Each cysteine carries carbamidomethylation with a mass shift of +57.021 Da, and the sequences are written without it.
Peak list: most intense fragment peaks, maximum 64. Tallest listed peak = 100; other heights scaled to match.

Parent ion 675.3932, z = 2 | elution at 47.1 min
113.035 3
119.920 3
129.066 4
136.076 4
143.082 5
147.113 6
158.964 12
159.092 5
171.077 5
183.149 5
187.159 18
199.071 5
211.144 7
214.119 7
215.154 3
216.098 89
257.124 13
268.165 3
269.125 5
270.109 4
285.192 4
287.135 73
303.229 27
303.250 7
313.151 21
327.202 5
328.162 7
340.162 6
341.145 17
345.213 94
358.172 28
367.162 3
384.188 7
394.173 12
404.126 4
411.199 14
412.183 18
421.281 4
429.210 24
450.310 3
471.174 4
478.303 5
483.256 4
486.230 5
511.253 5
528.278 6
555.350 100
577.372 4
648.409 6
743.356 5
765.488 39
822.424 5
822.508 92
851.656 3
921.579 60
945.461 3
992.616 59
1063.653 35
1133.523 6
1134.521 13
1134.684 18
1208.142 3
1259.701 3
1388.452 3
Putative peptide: TNAAAVGPIPLPTK [very high, 99%]
PTMs: none
Formula: C61H104N16O18
Error: +0.3 ppm
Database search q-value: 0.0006
Residues the ladder does not order: T1-N2, P8-I9, P10-L11, P12-T13
What each peak is:
AA internal	143.082
y1+	147.113
PI-CO internal	183.149
b2-NH3+	199.071
PI internal	211.144
AAA internal	214.119
b2+	216.098
NAA internal	257.124
GPI internal	268.165
b3-H2O+	269.125
b3-NH3+	270.109
b3+	287.135
y3-H2O+	327.202
NAAA internal	328.162
b4-H2O+	340.162
b4-NH3+	341.145
y3+	345.213
b4+	358.172
b5-H2O+	411.199
b5-NH3+	412.183
PIPL internal	421.281
b5+	429.210
b6-NH3+	511.253
b6+	528.278
y5+	555.350
y7+	765.488
y8+	822.508
y9+	921.579
y10+	992.616
y11+	1063.653
y12+	1134.684

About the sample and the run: Sample source (organism): Synechocystis sp. PCC 6803. The study examines how chlorophyll synthase (ChlG) associates with Ycf39 and the high-light-inducible proteins HliC and HliD during photosystem II biogenesis in Synechocystis. FLAG-tagged ChlG complexes were pulled down from thylakoid membranes and quantified by mass spectrometry against 15N-labelled artificial protein standards. The deposited runs are two replicate pulldowns from the HliC knock-out strain after a shift to high light. Conditions of this sample: strain: FLAG-ChlG/ΔchlG/ΔhliC; genotype: FLAG-tagged ChlG, chlG deletion, hliC knockout; material: thylakoid membranes; treatment: high light (300 µmol photons m-2 s-1); time: 2 h high light; medium: BG11; extract: anti-FLAG pulldown of FLAG-ChlG complexes. The digestion used trypsin. The mass spectrometer used for acquisition was Q Exactive HF.